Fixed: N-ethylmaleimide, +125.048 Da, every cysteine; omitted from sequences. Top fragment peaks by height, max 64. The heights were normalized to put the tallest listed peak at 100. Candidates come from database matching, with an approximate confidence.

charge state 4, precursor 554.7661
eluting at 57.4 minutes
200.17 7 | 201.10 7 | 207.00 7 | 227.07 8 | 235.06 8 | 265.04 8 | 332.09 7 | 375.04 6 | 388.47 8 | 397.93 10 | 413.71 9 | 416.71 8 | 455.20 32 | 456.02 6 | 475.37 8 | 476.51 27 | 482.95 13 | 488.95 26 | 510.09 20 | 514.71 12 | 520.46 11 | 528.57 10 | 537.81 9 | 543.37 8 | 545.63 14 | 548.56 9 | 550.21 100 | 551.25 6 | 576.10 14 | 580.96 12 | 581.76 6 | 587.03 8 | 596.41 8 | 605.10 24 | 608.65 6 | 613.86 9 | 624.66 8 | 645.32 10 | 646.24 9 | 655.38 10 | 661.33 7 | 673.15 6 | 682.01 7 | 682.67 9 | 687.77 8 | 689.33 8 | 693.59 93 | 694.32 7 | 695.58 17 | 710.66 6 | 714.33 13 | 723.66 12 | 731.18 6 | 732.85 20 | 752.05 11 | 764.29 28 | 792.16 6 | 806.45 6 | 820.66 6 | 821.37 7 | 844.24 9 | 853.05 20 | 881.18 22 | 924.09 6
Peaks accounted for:
- 207.00: a2
- 235.06: b2
- 375.04: y2
- 397.93: b10(3+)
- 413.71: b7(2+)
- 455.20: b12(3+)
- 488.95: b13(3+)
- 550.21: prec-18(4+)
- 576.10: b5
- 596.41: b10(2+)
- 605.10: y4
- 624.66: b11(2+)
- 682.67: b12(2+)
- 689.33: b6
- 693.59: y17(3+)
- 695.58: y11(2+)
- 723.66: b13-18(2+)
- 732.85: b13(2+)
- 752.05: y5
- 764.29: y12(2+)
- 806.45: b14(2+)
- 820.66: y13(2+)
- 853.05: y6
Matches:
* HPEIVLHLDHGDTFETCK (0.99)
Modified residues: only the fixed ones | Precursor error: -0.7 ppm | Measured neutral mass: 2215.035 Da | Specificity: one end was not made by the enzyme

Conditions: Digestion: trypsin. Mass spectrometer: Orbitrap Fusion Lumos. Fragmentation method: HCD. Fragments were measured at unit resolution, so match them within 0.5 m/z.